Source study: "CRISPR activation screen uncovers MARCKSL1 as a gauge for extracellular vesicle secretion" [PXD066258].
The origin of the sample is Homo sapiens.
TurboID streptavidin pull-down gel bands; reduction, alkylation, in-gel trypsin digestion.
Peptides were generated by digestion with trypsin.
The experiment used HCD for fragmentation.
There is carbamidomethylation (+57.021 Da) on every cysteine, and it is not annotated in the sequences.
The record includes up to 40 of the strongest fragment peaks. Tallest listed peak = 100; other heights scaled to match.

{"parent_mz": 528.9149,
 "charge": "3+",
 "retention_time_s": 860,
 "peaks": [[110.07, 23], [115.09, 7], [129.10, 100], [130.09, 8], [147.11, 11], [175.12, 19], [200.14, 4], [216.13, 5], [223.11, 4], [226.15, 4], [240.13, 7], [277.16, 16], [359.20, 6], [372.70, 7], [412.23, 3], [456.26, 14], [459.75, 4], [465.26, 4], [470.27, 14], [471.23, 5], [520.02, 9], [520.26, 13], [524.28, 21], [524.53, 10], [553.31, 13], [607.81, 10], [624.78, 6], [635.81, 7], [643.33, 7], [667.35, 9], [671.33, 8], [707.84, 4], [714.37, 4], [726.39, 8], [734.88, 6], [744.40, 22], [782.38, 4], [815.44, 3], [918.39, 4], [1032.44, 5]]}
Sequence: RGGEASGTSDGGPPPSR
Estimated probability: 90%
Also possible: none close
Mods: none
Chemical formula: C62H101N23O26
Theoretical neutral mass: 1583.7288 Da
Intensity explained: 22%
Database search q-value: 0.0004
Protein: Segment polarity protein dishevelled homolog DVL-2 (DVL2, O14641)
Location: 633-649
Residues whose order the peaks leave open: R1-A5, S6-S9, P15-S16
Fragment annotation: 175.12 -> y(1), 277.16 -> y(5)++, 359.20 -> y(3), 456.26 -> y(4), 471.23 -> b(5), 553.31 -> y(5), 667.35 -> y(7), 782.38 -> y(8), 918.39 -> b(10), 1032.44 -> b(12)